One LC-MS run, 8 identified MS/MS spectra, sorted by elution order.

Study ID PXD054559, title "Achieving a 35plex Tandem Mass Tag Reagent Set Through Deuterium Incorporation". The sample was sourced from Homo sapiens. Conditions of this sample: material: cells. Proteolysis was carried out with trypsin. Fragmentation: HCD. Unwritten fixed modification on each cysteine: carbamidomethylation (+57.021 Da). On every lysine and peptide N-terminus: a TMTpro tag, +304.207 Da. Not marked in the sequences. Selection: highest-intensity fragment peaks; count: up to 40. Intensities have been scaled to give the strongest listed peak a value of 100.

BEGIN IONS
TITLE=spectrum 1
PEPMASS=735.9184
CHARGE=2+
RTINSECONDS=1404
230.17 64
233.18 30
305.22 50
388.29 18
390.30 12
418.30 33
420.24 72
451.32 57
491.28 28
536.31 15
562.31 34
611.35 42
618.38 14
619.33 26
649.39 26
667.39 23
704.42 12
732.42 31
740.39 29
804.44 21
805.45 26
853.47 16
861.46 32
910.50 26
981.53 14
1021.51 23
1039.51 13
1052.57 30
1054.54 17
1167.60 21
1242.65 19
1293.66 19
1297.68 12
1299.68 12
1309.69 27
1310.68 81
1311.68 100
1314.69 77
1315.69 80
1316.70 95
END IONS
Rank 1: LAEADSEK, fairly high, 90%
Annotation:
451.32  y1+
667.39  y3+
853.47  y5+
418.30  b1+
618.38  b3+
804.44  b5+
649.39  y3-H2O+
390.30  a1+
305.22  tag ion

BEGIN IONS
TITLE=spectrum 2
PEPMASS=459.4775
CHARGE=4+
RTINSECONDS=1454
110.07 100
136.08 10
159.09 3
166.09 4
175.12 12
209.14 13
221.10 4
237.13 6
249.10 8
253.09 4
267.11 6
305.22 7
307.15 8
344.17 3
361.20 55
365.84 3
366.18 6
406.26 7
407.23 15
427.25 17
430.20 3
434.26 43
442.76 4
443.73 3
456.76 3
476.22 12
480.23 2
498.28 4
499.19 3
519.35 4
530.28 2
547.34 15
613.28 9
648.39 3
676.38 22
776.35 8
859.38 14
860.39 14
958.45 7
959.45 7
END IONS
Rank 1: EIEHVM[Oxidation]YHDWR, high, 99%
Annotation:
175.12  y1+
361.20  y2+
476.22  y3+
613.28  y4+
307.15  y4++
776.35  y5+
434.26  b1+
547.34  b2+
676.38  b3+
407.23  b4++
456.76  b5++
530.28  b6++
344.17  y2-NH3+
859.38  y6-CH4SO+
958.45  y7-CH4SO+
406.26  a1+
519.35  a2+
648.39  a3+
209.14  int HV-CO
237.13  int HV
249.10  int EH-H2O
253.09  int HD
267.11  int EH
366.18  int EHV
110.07  imm(H)
136.08  imm(Y)
159.09  imm(W)
305.22  tag ion
860.39  y6-CH4SO+ isotope
959.45  y7-CH4SO+ isotope

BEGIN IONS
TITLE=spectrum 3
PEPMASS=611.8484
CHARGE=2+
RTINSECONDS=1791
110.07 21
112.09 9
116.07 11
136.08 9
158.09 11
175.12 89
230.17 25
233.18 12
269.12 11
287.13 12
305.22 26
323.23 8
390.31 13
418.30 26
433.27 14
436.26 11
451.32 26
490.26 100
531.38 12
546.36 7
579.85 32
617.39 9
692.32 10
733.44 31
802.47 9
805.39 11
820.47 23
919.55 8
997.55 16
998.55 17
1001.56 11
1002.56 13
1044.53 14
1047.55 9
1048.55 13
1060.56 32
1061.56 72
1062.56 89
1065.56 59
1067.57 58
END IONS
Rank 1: LISDSVER, fairly high, 90%
Annotation:
175.12  y1+
490.26  y4+
692.32  y6+
805.39  y7+
418.30  b1+
531.38  b2+
733.44  b4+
820.47  b5+
919.55  b6+
158.09  y1-NH3+
287.13  y2-NH3+
802.47  b5-H2O+
390.31  a1+
112.09  imm(R-NH3)
305.22  tag ion

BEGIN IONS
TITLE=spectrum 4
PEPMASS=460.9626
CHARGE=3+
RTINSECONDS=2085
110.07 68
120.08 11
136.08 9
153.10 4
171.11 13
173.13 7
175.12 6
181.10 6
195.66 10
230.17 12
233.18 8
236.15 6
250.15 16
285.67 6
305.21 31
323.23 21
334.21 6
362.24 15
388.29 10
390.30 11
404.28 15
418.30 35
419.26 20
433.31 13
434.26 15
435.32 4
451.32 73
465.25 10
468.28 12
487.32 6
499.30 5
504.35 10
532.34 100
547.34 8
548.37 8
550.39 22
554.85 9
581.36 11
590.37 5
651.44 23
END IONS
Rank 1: INPTTVK, fairly high, 95%
Annotation:
451.32  y1+
550.39  y2+
651.44  y3+
418.30  b1+
532.34  b2+
433.31  y1-H2O+
390.30  a1+
504.35  a2+
305.21  tag ion

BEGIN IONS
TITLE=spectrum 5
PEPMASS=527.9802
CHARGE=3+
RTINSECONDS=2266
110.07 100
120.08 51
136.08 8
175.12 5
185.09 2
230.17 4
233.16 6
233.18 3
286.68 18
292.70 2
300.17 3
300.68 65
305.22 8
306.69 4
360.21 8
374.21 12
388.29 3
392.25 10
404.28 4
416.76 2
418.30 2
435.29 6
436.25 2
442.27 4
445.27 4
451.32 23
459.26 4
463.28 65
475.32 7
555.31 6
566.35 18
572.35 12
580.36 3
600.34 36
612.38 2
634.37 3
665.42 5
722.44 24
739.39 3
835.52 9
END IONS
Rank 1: SAHFLGVDK, high, 99%
Annotation:
451.32  y1+
566.35  y2+
665.42  y3+
722.44  y4+
835.52  y5+
392.25  b1+
463.28  b2+
600.34  b3+
300.68  b3++
374.21  b4++
459.26  b6++
445.27  b2-H2O+
435.29  a2+
572.35  a3+
110.07  imm(H)
120.08  imm(F)
305.22  tag ion

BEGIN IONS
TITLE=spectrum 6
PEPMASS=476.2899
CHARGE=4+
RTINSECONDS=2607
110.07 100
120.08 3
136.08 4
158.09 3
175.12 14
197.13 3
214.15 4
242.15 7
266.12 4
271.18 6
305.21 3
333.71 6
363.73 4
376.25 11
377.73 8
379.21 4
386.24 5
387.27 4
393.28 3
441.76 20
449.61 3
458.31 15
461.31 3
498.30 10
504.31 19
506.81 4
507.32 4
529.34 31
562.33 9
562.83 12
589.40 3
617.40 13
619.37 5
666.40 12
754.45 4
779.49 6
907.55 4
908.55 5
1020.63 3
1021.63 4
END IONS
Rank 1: AQLHQLQLHAAVLR, high, 99%
Annotation:
175.12  y1+
387.27  y3+
458.31  y4+
529.34  y5+
666.40  y6+
333.71  y6++
779.49  y7+
907.55  y8+
1020.63  y9+
376.25  b1+
504.31  b2+
617.40  b3+
754.45  b4+
377.73  b4++
441.76  b5++
498.30  b6++
562.33  b7++
158.09  y1-NH3+
271.18  y2-NH3+
589.40  a3+
214.15  int QL-CO
242.15  int QL
266.12  int HQ
379.21  int QLH
110.07  imm(H)
305.21  tag ion
562.83  b7++ isotope
1021.63  y9+ isotope

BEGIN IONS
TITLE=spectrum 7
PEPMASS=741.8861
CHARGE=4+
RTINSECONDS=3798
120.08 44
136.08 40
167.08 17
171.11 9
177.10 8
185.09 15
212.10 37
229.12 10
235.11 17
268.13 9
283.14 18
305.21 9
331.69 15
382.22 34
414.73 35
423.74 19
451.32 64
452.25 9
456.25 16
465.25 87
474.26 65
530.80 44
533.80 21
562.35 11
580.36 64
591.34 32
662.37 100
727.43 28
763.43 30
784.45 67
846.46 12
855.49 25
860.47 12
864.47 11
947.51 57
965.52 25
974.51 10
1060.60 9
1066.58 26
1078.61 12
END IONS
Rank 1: GATGATTTIYAVEADGDPNAGFEK, high, 99%
Annotation:
451.32  y1+
580.36  y2+
727.43  y3+
784.45  y4+
855.49  y5+
1066.58  y7+
533.80  y7++
591.34  b4+
662.37  b5+
763.43  b6+
864.47  b7+
965.52  b8+
1078.61  b9+
562.35  y2-H2O+
846.46  b7-H2O+
947.51  b8-H2O+
1060.60  b9-H2O+
171.11  int AV
212.10  int PN
229.12  int VE
235.11  int YA
283.14  int PNA
120.08  imm(F)
136.08  imm(Y)
305.21  tag ion

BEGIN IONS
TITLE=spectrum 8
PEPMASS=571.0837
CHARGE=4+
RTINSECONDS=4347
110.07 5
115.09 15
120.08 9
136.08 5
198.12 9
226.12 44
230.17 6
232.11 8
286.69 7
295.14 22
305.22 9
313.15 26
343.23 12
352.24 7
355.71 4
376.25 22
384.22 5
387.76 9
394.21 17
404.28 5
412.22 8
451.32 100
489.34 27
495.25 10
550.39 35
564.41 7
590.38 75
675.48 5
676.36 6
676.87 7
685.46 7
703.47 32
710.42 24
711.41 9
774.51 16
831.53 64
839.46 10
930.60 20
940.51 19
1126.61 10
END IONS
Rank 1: AITIAGVPQSVTECVK, high, 99%
Annotation:
451.32  y1+
550.39  y2+
710.42  y3+
355.71  y3++
839.46  y4+
940.51  y5+
1126.61  y7+
676.36  y9++
376.25  b1+
489.34  b2+
590.38  b3+
703.47  b4+
774.51  b5+
831.53  b6+
930.60  b7+
685.46  b4-H2O+
675.48  a4+
198.12  int PQ-CO
226.12  int PQ
295.14  int PQS-H2O
313.15  int PQS
412.22  int VPQS
305.22  tag ion
676.87  y9++ isotope